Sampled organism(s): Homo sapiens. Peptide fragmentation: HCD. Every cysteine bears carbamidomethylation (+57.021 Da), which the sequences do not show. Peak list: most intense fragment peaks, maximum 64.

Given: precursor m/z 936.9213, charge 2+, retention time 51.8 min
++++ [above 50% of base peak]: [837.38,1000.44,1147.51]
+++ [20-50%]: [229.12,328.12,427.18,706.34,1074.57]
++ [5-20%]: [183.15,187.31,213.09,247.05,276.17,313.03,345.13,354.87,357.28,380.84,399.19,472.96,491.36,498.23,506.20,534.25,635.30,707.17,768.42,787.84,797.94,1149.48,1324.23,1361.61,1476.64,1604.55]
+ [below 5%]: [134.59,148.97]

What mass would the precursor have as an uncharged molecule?
1871.828 Da, found by subtracting 1.00728 from the m/z and multiplying the difference by 2.

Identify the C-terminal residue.
R, arginine.

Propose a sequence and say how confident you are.
IDAPDDVFYMATEETR
How sure: very strong

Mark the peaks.
276.17,y2
534.25,y4
635.30,y5
706.34,y6
837.38,y7
1000.44,y8
1147.51,y9
1361.61,y11
1476.64,y12
229.12,b2
1149.48,b10-H2O
213.09,PD internal
328.12,PDD internal
427.18,PDDV internal